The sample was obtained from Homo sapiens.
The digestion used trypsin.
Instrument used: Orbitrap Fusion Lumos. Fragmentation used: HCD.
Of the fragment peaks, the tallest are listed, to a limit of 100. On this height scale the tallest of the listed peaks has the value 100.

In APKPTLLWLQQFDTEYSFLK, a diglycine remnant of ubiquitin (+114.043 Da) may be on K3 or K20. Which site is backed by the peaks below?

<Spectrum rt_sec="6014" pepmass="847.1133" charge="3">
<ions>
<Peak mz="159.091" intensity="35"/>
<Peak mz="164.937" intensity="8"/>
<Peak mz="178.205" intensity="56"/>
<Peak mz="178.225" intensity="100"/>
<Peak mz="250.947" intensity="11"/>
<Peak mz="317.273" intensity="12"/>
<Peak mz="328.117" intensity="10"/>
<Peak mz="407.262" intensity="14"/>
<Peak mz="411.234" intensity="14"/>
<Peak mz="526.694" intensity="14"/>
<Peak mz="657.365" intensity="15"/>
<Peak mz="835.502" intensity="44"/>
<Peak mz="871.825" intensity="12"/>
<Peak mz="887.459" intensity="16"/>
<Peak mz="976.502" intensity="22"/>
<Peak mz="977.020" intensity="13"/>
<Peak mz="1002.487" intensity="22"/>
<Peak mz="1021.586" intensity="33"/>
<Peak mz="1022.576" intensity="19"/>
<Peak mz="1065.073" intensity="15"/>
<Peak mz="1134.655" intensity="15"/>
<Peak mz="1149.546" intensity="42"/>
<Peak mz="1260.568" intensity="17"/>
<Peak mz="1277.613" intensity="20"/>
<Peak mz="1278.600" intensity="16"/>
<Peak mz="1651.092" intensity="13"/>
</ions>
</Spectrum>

Answer: K3 (APK[GG]PTLLWLQQFDTEYSFLK). K3, not K20, is consistent with b7 at 835.502, b8 at 1021.586 and y9 at 1149.546.

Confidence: confident
Labelled peaks:
407.262  y3
657.365  y5
887.459  y7
1002.487  y8
1149.546  y9
1277.613  y10
411.234  b3
835.502  b7
1021.586  b8
1134.655  b9
1260.568  y10-NH3
159.091  imm(W)